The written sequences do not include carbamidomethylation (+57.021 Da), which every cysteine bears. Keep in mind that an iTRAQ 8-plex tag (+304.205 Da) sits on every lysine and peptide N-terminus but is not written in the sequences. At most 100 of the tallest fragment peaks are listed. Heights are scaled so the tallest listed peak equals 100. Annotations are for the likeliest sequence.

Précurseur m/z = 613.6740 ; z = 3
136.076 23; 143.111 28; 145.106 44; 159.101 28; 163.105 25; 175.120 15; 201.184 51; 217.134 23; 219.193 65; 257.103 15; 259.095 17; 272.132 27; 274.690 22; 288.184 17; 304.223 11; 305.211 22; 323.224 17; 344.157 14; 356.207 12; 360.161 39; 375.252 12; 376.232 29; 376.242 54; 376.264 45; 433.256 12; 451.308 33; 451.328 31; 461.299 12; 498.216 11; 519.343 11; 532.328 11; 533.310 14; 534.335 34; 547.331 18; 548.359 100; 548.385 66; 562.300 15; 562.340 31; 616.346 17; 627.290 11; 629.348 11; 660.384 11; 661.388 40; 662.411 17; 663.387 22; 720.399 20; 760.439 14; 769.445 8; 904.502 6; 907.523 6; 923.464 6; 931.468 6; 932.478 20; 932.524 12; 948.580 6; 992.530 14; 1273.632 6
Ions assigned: 274.690 y2²⁺, 663.387 y3, 907.523 y5, 376.242 b1, 562.340 b2, 661.388 b3, 932.524 b6, 1273.632 b9-H2O, 534.335 a2
Sequence: AWVVGDPFDPK
Estimated probability: 0.95
Modified residues: only the fixed ones; Elemental formula: C73[13C]14H131N19[15N]2O22; Error: -10.1 ppm; Intensity explained: 17%; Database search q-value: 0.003; Observed mass: 1838.000 Da; Order taken from the database: V4-D6, P7-F8, P10-K11

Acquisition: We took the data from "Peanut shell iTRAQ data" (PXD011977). The origin of the sample is Arachis hypogaea. Sample conditions: run type: fraction series; material: shell; extract: high-pH reversed-phase peptide fraction; itraq channels: mixed treatment conditions. Peptides were generated by digestion with trypsin. Instrument used: TripleTOF 5600.